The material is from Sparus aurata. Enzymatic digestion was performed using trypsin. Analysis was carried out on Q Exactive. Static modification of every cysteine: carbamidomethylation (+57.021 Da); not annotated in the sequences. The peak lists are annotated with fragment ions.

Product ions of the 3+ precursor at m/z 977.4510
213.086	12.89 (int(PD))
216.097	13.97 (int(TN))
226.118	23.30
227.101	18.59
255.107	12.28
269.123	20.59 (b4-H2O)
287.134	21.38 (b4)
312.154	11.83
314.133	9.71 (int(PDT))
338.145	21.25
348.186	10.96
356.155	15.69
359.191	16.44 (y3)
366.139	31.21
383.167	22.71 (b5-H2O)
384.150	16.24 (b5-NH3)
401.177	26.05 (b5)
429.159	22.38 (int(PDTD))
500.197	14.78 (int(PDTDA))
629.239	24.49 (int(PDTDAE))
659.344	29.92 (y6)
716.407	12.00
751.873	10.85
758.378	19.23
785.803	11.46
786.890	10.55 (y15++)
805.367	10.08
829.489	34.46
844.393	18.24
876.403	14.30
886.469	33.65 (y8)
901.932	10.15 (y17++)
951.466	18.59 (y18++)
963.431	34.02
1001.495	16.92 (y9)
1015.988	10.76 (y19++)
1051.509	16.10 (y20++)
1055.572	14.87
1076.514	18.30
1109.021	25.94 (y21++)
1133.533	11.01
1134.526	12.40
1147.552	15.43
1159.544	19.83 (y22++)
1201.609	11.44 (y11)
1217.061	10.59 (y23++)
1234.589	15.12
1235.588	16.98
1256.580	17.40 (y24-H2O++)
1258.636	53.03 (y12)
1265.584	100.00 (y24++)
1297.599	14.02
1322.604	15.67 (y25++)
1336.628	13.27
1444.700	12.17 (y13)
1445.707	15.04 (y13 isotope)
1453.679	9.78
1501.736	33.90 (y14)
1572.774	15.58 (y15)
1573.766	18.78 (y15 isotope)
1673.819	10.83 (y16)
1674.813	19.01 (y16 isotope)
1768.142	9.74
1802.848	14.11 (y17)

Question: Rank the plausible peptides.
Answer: AGGTNPDTDAEVETAGWGSLDNLGSRPDK
Reliability: 99%

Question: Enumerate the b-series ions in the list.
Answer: b4 and b5.

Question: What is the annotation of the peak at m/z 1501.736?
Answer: Ion: y14. m/z: 1501.736. Corresponds to the last 14 residues (GWGSLDNLGSRPDK), charge 1+.

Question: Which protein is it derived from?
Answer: trypsin (cfd, A0A671XUH9), residues 140 to 168.